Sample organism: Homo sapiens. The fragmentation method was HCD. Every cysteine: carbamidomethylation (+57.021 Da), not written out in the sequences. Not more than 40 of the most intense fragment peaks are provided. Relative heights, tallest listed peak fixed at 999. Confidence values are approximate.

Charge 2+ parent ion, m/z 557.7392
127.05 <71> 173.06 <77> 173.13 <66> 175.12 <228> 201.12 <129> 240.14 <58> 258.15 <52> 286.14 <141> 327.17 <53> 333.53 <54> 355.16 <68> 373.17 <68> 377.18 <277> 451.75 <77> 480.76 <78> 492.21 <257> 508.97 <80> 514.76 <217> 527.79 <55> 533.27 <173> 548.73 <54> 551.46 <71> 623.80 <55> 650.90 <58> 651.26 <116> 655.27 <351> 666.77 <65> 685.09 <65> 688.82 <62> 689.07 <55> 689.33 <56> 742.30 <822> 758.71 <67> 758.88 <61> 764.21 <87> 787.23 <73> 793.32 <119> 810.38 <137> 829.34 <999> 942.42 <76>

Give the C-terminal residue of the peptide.
Arginine, written R.

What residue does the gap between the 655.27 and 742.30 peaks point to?
The two peaks differ by 87.03; this matches serine (S), residue mass 87.03.

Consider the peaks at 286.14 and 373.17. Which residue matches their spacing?
The match is serine (S): gap 87.03, residue mass 87.03.

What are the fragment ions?
175.12 y_1
377.18 y_3
492.21 y_4
655.27 y_5
742.30 y_6
829.34 y_7
942.42 y_8
173.06 b_2
286.14 b_3
373.17 b_4
355.16 b_4-H2O
258.15 a_3
548.73 prec-H2O++
173.13 int. LS-CO
201.12 int. LS

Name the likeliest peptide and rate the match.
GDLSSYDSDR 99%

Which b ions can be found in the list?
b2, b3 and b4.